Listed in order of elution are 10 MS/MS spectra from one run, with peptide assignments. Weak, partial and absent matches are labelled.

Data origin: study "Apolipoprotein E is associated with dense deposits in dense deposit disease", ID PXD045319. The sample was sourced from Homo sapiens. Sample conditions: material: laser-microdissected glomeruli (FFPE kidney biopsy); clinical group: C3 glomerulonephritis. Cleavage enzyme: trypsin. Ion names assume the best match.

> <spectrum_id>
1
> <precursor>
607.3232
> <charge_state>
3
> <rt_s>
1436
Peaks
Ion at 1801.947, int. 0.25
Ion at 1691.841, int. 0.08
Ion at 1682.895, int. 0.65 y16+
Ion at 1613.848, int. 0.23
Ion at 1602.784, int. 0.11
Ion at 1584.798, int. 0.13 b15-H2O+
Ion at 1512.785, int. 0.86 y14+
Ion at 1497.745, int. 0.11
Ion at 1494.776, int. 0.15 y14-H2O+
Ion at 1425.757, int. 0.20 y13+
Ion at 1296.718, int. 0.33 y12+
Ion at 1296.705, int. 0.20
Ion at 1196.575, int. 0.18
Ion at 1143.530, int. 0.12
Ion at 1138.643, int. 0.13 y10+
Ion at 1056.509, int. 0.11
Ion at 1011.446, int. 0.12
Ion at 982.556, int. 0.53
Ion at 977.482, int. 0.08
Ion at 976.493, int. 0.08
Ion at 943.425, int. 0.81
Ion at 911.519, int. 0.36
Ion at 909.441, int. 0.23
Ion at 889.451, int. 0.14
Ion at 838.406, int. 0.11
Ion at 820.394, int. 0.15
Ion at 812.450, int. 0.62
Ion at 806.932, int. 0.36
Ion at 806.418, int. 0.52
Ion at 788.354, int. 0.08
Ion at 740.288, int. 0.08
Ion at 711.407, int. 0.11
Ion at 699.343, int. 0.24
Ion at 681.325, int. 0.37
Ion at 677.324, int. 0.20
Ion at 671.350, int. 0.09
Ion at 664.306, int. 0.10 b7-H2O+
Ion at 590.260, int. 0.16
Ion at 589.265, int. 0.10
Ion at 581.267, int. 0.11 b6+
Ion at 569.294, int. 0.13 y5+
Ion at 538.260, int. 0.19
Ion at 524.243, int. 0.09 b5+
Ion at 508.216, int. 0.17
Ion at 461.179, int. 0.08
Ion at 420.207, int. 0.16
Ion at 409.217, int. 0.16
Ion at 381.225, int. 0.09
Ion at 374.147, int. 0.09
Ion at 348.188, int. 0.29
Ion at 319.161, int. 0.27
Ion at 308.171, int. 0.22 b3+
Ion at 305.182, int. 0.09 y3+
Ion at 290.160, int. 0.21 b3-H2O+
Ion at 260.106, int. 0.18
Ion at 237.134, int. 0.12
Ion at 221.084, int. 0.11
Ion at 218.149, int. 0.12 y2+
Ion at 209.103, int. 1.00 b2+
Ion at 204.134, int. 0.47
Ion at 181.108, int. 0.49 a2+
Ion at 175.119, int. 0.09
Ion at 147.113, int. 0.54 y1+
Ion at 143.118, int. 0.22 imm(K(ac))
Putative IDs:
1) HAVSEGTK(ac)AVTKYTSAK - 0.45
2) HAVSEGTKAVTK(ac)YTSAK - 0.35
3) something else - 0.20
Positional isomers that this scan does not fully resolve.

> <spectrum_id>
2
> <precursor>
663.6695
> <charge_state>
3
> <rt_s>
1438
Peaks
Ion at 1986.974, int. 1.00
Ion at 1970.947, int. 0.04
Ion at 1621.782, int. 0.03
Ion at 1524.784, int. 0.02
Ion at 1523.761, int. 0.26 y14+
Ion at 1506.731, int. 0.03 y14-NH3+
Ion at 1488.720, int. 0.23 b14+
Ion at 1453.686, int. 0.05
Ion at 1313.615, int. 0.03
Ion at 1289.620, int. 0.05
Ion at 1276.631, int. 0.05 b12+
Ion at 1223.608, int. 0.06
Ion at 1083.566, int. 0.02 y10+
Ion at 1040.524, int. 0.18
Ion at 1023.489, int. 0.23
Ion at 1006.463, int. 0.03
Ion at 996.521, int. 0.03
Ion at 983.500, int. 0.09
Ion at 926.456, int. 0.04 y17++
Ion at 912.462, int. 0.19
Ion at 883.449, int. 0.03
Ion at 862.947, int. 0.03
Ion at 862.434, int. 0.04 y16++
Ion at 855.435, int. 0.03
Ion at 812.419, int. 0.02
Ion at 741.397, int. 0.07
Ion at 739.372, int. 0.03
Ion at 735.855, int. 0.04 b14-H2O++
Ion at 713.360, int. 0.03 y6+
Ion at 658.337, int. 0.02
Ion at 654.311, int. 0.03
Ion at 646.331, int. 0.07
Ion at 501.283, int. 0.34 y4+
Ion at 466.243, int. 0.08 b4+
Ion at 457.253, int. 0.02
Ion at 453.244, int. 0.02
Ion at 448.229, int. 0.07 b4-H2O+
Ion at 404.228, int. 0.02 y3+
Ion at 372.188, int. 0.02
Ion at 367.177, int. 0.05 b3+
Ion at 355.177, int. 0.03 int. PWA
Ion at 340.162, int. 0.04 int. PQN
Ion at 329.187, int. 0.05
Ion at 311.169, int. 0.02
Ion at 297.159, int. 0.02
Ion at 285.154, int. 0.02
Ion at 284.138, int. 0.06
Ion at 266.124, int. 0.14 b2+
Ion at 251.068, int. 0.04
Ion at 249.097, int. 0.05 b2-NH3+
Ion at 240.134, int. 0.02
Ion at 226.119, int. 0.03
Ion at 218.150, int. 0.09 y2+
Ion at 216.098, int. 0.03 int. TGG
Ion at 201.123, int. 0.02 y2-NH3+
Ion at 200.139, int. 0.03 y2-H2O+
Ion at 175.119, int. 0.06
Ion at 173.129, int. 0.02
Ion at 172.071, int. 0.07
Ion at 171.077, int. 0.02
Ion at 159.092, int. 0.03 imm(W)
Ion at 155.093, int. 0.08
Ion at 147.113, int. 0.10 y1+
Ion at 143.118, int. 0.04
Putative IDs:
1) HQTVPQNTGGK(me)NPDPWAK - 0.85
2) something else - 0.15
Error: +0.1 ppm
Source protein: Serotransferrin (TF, P02787)
Protein positions: 554-571

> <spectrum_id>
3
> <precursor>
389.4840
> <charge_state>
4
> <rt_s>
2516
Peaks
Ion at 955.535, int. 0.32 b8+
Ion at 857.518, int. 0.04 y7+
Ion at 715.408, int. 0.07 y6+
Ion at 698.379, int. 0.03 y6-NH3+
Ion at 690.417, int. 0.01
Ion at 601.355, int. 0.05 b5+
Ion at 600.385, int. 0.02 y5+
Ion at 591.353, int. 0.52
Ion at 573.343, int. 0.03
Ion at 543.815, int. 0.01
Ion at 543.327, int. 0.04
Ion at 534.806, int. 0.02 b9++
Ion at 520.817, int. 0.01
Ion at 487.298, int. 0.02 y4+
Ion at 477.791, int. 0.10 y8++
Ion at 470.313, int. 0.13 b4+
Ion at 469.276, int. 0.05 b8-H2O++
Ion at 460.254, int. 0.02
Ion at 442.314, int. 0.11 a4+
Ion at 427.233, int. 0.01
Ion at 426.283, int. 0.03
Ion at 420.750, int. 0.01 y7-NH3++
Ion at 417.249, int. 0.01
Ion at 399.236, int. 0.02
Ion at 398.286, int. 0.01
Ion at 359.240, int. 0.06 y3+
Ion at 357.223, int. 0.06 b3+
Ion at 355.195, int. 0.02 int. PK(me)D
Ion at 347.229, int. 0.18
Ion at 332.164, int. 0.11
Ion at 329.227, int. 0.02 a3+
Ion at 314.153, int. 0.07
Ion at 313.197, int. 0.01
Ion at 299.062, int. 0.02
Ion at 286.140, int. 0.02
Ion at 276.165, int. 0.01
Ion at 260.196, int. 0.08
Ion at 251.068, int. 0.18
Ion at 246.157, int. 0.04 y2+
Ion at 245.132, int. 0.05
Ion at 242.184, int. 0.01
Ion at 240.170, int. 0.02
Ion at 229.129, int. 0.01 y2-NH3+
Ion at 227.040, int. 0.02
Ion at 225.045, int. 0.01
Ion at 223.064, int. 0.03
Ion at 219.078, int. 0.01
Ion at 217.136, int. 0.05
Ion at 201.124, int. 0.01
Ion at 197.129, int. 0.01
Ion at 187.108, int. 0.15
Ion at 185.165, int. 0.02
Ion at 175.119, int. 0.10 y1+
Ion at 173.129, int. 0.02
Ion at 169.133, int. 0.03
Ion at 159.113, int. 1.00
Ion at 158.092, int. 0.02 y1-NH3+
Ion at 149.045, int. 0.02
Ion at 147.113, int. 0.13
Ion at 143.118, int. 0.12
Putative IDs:
1) RVTIMPK(me)DIQLAR - 0.90
Error: -0.4 ppm

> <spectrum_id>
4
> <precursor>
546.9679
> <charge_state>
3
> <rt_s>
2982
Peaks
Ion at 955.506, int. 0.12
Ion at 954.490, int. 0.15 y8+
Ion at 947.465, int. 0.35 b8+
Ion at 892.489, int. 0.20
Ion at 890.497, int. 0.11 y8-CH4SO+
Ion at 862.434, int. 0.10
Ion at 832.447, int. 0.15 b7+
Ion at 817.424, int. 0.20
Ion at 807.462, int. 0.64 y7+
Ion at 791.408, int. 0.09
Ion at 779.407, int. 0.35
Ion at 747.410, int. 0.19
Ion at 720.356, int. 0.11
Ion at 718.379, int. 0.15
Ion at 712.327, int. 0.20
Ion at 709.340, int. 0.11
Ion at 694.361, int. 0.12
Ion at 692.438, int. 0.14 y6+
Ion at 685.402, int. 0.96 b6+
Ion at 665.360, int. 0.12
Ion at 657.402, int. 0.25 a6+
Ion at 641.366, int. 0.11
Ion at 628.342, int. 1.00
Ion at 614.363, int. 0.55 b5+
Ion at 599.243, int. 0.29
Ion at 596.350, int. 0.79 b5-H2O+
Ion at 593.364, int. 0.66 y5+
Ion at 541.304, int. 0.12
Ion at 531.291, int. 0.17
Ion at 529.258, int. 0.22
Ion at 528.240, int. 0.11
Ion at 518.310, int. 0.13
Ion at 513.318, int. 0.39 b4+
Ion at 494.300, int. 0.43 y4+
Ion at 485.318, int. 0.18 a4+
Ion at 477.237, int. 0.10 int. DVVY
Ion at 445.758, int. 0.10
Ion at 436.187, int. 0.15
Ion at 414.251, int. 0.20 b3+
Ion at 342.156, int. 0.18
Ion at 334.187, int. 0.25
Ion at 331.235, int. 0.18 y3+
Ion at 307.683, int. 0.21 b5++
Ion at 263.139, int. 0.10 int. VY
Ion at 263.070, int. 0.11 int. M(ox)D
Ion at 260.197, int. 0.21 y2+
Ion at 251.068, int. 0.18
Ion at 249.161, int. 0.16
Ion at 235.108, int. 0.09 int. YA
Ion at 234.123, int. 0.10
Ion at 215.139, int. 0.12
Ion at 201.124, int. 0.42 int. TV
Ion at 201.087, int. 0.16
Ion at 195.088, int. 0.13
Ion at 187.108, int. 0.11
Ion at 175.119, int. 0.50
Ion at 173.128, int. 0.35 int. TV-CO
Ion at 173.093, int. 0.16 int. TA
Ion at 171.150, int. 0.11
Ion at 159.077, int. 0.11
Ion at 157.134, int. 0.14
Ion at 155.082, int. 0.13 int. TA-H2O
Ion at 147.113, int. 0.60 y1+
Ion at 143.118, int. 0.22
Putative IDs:
1) RK(fo)TVTAM(ox)DVVYALK - 0.90
Error: +0.5 ppm
Source protein: Histone H4 (H4C1, P62805)
Protein positions: 79-92

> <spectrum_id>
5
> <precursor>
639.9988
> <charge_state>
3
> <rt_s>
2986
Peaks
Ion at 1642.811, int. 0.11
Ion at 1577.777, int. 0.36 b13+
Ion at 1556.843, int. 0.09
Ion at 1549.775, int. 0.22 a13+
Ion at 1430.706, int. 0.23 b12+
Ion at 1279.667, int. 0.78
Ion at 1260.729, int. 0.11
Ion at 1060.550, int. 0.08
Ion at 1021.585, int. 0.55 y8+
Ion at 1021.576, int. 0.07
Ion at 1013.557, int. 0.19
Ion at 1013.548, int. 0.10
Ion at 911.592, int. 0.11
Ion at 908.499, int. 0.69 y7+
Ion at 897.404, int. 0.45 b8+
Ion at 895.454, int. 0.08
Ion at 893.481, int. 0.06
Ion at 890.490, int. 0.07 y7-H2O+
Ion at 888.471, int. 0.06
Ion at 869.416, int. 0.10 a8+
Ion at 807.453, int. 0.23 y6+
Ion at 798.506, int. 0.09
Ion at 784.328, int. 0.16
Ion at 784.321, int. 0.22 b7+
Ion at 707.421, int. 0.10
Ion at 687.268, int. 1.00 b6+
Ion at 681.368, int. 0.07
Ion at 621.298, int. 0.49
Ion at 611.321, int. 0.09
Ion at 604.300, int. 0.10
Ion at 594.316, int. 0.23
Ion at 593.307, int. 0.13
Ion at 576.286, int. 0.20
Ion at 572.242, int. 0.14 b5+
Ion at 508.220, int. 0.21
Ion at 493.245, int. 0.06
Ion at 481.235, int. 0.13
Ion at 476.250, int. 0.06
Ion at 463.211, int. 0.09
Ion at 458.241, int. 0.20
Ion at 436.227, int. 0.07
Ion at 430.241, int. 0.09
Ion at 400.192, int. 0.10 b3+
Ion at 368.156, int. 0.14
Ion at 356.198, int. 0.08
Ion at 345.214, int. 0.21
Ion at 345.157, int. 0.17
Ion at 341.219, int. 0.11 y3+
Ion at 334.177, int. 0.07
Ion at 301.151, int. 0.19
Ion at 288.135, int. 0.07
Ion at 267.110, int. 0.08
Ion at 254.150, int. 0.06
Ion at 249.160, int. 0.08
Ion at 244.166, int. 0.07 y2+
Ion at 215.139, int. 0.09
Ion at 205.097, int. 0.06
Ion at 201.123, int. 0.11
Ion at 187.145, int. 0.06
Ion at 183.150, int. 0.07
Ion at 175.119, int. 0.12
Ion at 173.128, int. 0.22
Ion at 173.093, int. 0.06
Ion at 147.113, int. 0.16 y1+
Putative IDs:
1) RQN(deam)GDDPLLTYRFPPK - 0.90
2) RQ(deam)NGDDPLLTYRFPPK - 0.05
Positional isomers that this scan does not fully resolve.
Error: +0.1 ppm
Source protein: Prelamin-A/C (LMNA, P02545)
Protein positions: 471-486

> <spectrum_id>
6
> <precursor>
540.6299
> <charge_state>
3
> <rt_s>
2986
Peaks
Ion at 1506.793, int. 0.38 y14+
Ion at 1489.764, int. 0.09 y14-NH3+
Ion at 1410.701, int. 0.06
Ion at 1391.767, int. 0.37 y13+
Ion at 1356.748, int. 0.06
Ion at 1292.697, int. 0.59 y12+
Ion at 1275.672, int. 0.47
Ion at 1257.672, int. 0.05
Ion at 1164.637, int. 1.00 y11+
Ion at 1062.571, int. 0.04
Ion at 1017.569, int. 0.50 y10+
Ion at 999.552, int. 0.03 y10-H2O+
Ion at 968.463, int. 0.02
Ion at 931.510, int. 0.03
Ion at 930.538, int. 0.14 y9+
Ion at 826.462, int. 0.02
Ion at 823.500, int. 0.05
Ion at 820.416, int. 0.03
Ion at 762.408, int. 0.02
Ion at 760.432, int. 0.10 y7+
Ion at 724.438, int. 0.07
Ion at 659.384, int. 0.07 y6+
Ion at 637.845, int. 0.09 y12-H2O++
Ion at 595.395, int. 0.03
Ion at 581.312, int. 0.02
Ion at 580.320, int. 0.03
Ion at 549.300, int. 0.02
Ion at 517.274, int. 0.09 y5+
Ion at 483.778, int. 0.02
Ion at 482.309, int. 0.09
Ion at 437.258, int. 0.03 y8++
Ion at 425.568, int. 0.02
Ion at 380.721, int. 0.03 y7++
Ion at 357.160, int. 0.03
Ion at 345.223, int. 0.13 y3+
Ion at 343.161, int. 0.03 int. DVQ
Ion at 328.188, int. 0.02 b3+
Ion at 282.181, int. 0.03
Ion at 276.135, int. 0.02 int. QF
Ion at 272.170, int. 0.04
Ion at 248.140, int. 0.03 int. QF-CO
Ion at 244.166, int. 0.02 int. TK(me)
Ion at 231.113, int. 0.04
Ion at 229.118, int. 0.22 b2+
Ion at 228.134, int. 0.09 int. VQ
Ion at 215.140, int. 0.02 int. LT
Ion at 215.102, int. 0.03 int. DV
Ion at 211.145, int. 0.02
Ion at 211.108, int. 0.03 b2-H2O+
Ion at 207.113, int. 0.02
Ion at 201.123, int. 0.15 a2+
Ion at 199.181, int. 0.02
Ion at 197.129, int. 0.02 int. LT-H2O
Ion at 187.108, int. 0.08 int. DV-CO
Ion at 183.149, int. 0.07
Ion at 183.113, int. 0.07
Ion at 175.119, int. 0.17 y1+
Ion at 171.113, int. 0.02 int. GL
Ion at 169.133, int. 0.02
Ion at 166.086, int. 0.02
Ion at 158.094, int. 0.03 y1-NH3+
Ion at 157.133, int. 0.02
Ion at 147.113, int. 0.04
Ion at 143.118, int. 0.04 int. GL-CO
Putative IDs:
1) LDVQFSGLTK(me)GDAVR - 0.90
Error: +0.0 ppm
Source protein: Filamin-A (FLNA, P21333)
Protein positions: 907-921

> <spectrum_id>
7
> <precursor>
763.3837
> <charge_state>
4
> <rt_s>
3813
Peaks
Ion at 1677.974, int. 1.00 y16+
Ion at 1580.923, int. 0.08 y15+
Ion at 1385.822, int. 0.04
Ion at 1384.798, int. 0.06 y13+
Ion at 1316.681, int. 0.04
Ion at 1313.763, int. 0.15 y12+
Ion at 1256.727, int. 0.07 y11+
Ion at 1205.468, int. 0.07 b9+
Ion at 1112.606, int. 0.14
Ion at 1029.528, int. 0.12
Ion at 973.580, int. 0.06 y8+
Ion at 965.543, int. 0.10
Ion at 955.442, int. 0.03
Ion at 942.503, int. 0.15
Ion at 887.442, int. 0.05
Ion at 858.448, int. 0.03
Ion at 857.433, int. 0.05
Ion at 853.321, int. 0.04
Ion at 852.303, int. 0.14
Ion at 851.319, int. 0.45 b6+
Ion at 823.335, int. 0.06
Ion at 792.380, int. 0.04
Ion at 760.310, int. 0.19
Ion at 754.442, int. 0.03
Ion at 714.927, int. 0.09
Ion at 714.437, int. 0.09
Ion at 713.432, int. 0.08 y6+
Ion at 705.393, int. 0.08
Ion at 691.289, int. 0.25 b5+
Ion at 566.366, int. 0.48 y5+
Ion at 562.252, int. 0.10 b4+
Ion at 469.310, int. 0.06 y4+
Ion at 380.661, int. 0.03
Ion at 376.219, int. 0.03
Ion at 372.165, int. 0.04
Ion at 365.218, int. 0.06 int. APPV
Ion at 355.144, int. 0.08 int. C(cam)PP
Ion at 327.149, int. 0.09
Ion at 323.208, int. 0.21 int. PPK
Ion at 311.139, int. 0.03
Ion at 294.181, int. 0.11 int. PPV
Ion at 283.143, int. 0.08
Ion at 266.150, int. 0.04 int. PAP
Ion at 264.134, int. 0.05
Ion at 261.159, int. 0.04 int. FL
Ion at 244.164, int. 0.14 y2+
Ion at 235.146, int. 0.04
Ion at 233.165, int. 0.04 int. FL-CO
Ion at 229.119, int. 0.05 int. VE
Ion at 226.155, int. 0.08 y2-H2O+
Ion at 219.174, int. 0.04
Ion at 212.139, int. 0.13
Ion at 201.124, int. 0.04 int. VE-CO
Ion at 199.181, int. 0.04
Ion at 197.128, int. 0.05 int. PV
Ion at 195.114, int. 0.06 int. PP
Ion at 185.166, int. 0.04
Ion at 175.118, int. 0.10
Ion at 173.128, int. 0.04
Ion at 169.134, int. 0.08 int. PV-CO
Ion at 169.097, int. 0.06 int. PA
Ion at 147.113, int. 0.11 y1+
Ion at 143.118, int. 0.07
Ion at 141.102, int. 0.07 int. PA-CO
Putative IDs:
1) K(me)C(cam)C(cam)VEC(cam)PPC(cam)PAPPVAGPSVFLFPPKPK - 0.90
Error: +0.2 ppm
Source protein: Immunoglobulin heavy constant gamma 2 (IGHG2, P01859)
Protein positions: 101-127

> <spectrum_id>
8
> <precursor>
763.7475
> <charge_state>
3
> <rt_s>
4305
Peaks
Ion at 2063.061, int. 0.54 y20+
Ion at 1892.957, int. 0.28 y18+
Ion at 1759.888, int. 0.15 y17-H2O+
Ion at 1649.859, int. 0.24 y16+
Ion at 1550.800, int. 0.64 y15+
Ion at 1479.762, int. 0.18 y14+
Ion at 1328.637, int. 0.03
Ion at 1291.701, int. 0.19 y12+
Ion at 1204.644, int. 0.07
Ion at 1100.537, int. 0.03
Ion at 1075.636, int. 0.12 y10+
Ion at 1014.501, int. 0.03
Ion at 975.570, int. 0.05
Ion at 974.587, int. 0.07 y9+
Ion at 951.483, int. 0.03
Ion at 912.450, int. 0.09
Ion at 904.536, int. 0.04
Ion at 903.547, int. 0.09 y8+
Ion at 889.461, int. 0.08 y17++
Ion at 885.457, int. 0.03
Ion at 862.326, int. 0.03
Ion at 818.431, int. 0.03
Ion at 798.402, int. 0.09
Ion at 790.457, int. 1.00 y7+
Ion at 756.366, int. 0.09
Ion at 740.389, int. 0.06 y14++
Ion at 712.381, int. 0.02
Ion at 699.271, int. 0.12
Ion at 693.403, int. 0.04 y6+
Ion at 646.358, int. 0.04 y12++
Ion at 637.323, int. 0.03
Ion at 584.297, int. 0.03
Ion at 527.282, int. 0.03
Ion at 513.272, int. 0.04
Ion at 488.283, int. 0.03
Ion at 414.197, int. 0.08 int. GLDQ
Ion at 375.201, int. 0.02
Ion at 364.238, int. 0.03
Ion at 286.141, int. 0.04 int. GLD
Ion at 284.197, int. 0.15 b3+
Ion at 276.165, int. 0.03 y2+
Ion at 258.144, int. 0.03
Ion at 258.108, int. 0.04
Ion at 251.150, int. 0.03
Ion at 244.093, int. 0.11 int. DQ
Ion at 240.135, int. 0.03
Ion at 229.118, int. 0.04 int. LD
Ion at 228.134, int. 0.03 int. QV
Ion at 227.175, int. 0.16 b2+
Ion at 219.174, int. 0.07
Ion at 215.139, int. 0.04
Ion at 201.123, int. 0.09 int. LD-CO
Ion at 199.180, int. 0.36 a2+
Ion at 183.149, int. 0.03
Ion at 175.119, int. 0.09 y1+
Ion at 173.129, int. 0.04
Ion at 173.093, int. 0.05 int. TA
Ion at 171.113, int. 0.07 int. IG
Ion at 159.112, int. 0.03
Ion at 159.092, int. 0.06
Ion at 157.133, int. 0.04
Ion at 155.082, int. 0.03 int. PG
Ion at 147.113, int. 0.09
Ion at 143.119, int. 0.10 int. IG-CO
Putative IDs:
1) IIGLDQVAGMSETALPGAFK(me)TR - 0.85
2) something else - 0.15
Error: +0.4 ppm
Source protein: Myosin-9 (MYH9, P35579)
Protein positions: 618-639

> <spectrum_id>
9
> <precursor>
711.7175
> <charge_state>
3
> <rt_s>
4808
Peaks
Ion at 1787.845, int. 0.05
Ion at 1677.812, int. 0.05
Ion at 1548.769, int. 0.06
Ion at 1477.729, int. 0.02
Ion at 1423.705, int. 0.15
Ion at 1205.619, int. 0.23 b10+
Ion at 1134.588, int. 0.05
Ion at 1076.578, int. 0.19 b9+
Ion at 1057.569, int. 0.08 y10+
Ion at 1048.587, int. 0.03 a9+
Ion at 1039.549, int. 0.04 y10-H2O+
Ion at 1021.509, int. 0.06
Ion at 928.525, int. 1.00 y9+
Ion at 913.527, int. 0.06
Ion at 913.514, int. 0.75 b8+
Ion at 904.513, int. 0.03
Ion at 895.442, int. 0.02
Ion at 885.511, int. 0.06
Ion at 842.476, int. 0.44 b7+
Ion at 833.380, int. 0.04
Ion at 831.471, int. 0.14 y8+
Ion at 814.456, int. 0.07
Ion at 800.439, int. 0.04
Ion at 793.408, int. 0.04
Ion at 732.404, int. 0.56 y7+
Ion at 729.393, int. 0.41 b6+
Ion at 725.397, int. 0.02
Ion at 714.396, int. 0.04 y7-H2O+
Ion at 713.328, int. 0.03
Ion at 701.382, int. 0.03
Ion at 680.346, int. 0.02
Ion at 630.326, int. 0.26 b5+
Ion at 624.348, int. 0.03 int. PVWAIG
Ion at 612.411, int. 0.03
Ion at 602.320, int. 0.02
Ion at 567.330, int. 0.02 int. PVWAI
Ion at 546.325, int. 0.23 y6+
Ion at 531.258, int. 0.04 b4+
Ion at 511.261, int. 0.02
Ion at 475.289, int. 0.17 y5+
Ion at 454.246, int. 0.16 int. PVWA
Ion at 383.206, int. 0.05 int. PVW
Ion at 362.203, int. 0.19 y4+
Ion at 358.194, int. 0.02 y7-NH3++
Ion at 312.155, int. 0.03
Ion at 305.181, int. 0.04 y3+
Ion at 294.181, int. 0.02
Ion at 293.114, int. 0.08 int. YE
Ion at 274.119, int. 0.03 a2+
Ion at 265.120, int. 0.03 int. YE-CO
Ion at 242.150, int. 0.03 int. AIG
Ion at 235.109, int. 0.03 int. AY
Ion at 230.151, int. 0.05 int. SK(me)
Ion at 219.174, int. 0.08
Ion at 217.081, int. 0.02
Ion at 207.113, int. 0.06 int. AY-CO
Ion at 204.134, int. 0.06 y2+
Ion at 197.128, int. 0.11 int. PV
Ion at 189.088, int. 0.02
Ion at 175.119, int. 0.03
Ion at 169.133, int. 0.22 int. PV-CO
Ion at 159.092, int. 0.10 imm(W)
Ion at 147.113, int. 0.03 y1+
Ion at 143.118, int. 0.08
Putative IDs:
1) DWSK(me)VVLAYEPVWAIGTGK - 0.75
2) D(me)WSKVVLAYEPVWAIGTGK - 0.10
3) something else - 0.15
Positional isomers that this scan does not fully resolve.
Source protein: Triosephosphate isomerase (TPI1, P60174)
Protein positions: 157-175

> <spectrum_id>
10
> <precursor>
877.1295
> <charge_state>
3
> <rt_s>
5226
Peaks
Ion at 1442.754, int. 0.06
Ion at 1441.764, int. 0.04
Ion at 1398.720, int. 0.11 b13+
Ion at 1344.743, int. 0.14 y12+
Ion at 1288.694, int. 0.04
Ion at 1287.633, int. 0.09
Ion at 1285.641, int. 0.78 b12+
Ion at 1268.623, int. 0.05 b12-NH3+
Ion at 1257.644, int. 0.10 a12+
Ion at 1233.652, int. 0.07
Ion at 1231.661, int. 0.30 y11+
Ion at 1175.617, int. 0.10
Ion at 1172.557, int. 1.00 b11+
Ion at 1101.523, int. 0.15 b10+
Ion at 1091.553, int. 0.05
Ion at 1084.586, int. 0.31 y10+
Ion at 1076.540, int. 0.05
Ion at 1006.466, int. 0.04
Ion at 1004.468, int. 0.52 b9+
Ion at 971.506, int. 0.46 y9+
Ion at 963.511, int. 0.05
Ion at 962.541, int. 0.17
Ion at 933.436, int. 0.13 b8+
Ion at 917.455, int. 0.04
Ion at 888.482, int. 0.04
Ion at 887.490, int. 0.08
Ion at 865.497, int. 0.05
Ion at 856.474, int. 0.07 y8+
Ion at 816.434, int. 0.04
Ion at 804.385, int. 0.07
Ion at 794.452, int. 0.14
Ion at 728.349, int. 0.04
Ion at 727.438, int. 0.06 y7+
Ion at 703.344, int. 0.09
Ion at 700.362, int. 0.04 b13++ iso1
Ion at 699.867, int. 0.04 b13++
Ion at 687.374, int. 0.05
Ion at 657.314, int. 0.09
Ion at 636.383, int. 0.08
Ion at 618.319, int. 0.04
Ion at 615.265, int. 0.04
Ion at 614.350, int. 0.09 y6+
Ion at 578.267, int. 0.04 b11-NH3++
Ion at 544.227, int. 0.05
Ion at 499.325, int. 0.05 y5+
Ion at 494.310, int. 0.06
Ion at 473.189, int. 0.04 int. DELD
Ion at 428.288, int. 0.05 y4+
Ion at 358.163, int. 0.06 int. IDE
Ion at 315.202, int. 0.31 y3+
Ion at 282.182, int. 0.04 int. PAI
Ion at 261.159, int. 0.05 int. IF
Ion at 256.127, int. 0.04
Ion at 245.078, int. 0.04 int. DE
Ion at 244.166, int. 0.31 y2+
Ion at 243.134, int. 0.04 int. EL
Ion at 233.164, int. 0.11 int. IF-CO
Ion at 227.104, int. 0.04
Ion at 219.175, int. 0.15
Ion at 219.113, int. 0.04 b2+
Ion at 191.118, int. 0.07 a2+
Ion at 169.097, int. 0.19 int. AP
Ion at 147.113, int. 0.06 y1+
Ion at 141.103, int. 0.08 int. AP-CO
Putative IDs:
1) AFEEAEK(me)NAPAIIFIDELDAIAPK - 0.60
2) AFEE(me)AEKNAPAIIFIDELDAIAPK - 0.10
3) AFEEAE(me)KNAPAIIFIDELDAIAPK - 0.10
4) AFE(me)EAEKNAPAIIFIDELDAIAPK - 0.10
Positional isomers that this scan does not fully resolve.
Source protein: Transitional endoplasmic reticulum ATPase (VCP, P55072)
Protein positions: 289-312